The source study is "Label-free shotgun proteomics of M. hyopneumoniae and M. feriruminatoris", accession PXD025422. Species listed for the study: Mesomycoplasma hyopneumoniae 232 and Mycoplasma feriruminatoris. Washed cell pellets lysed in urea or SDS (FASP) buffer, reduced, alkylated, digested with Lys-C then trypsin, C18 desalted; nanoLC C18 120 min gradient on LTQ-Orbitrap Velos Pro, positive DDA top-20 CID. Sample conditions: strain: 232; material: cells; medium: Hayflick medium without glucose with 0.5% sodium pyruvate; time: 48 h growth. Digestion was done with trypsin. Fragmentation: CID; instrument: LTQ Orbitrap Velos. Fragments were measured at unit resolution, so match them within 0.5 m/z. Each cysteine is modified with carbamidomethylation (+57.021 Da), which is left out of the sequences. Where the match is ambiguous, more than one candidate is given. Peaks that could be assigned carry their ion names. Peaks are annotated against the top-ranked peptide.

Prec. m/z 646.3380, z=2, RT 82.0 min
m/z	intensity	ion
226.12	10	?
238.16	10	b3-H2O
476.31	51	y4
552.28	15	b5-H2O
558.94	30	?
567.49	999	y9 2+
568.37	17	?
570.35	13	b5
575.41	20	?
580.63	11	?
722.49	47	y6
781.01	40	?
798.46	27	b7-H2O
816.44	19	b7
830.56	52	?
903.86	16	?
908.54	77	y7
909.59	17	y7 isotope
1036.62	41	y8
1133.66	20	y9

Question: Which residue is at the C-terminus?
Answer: That is lysine (K).

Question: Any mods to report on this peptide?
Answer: No, none.

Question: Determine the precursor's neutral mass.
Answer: 1290.661 Da, obtained as 2 × (m/z − 1.00728).

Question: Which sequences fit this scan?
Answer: GTPQWFVSIEK
Chance of being right: 0.99

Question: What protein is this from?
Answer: Isoleucine--tRNA ligase (ileS, Q602B7, Mesomycoplasma hyopneumoniae), residues 406 to 416.

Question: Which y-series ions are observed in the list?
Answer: y4, y6, y7, y8 and y9.

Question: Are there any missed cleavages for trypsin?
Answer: No missed cleavages.

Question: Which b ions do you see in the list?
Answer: b5 and b7.